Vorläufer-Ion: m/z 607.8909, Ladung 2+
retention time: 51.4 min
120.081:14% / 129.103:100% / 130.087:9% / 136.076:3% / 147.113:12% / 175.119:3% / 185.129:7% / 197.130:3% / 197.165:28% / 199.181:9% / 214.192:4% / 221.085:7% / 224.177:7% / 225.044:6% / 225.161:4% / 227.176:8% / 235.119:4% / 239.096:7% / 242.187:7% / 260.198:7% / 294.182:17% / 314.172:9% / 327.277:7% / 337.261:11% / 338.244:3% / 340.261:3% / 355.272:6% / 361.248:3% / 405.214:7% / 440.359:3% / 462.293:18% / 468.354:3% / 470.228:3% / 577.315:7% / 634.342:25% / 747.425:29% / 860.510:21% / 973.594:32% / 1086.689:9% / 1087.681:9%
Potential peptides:
- KIIILGDTTLK	99%
Molecular formula: C56H103N13O16 | Theoretical neutral mass: 1213.7646 Da | Error: +2.2 ppm | Intensity explained: 73% | Protein match: Ras-related protein Rab-7b (RAB7B, Q96AH8) | Measured neutral mass: 1213.767 Da
Peaks accounted for:
147.113 y1+
260.198 y2+
361.248 y3+
462.293 y4+
577.315 y5+
634.342 y6+
747.425 y7+
860.510 y8+
973.594 y9+
1086.689 y10+
242.187 b2+
355.272 b3+
468.354 b4+
129.103 y1-H2O+
130.087 y1-NH3+
224.177 b2-H2O+
225.161 b2-NH3+
337.261 b3-H2O+
338.244 b3-NH3+
214.192 a2+
327.277 a3+
440.359 a4+
199.181 int(II-CO)
227.176 int(II)
340.261 int(III)

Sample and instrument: The biological material was derived from Homo sapiens. Fragmentation technique: HCD.